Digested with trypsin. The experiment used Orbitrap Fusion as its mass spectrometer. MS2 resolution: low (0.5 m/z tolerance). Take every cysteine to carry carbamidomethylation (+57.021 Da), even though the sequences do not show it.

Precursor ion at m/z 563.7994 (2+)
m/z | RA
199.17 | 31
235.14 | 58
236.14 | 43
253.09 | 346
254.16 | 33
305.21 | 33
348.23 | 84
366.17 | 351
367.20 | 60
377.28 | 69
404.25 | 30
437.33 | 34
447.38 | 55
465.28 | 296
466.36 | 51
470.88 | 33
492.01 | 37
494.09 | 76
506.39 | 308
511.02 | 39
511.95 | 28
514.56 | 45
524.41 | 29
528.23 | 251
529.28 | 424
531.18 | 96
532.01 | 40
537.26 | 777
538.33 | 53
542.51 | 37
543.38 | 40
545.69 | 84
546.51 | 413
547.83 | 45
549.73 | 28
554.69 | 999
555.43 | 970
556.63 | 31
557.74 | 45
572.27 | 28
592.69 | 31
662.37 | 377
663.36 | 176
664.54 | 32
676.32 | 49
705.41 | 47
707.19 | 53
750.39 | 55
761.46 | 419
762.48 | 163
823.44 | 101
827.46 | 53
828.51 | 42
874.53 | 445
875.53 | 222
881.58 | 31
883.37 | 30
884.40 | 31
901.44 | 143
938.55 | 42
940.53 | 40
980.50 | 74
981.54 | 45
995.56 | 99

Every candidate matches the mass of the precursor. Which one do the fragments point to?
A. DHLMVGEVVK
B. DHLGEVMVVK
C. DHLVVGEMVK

Result: C, DHLVVGEMVK.

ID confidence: 0.99
Peak labels: b2-18 = 235.14, b2 = 253.09, b3-18 = 348.23, b3 = 366.17, b3 M+1 = 367.20, y3 = 377.28, a4 = 437.33, b4-18 = 447.38, b4 = 465.28, b4 M+1 = 466.36, y4 or y9^2+ = 506.39, prec-18^2+ = 554.69, y6 = 662.37, y6 M+1 = 663.36, b7 = 750.39, y7 = 761.46, y7 M+1 = 762.48, y8 = 874.53, y8 M+1 = 875.53, b8 = 881.58, b9 = 980.50, b9 M+1 = 981.54